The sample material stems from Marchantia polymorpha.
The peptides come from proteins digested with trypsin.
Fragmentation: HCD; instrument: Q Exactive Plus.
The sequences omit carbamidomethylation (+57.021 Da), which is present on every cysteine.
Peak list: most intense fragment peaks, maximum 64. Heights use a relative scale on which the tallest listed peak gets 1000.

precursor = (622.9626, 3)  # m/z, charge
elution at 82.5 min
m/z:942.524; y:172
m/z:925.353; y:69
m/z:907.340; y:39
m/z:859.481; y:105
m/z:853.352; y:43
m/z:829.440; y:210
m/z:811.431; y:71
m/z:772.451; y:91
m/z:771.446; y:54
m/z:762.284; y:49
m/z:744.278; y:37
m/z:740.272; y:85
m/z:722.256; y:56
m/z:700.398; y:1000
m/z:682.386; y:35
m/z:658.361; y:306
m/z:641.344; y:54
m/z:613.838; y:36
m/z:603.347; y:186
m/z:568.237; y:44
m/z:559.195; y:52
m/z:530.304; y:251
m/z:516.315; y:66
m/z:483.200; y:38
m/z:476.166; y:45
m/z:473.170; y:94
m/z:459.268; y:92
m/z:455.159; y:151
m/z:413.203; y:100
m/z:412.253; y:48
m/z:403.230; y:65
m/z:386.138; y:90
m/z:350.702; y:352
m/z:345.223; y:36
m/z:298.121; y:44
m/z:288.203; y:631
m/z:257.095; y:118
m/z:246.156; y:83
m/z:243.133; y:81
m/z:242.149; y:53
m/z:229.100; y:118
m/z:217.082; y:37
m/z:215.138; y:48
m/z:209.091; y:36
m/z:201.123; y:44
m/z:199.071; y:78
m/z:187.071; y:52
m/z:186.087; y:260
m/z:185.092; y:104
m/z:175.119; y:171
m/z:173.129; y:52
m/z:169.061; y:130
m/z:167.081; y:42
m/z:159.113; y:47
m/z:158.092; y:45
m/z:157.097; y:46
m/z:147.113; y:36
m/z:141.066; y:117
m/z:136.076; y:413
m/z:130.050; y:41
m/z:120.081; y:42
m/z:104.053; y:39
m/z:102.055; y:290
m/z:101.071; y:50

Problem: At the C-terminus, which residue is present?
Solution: Residue: arginine (R).

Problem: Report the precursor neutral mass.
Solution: 1865.866 Da, i.e. (m/z − 1.00728) × 3.

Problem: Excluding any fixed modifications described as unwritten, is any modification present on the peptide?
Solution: No, there is none to report.

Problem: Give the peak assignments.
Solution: 175.119 (y(1) +R) | 288.203 (y(2) +I) | 403.230 (y(3) +D) | 516.315 (y(4) +L) | 603.347 (y(5) +S) | 700.398 (y(6) +P) | 350.702 (y(6)++) | 829.440 (y(7) +E) | 942.524 (y(8) +L) | 186.087 (b(2) +AN) | 762.284 (b(7)) | 925.353 (b(8) +Y) | 682.386 (y(6)-H2O) | 811.431 (y(7)-H2O) | 169.061 (b(2)-NH3) | 483.200 (b(5)-H2O) | 744.278 (b(7)-H2O) | 907.340 (b(8)-H2O) | 158.092 (a(2)) | 157.097 (internal PS-CO) | 167.081 (internal PS-H2O) | 173.129 (internal SL-CO) | 185.092 (internal PS) | 201.123 (internal SL) | 215.138 (internal LE-CO) | 243.133 (internal LE) | 413.203 (internal PSLD) | 476.166 (internal PSMC) | 740.272 (internal PSMCTY) | 102.055 (Imm-E) | 104.053 (Imm-M) | 136.076 (Imm-Y)

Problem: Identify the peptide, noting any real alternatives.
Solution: ANPSMCTYLEPSLDIR (0.99)

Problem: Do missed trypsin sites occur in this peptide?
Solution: None were missed.

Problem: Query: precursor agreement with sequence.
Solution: Taking 622.9623 as the calculated m/z, the error equals +0.4 ppm.

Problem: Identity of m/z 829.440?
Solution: The identity of the m/z 829.440 peak is y(7): the last 7 residues (EPSLDIR), charge 1+.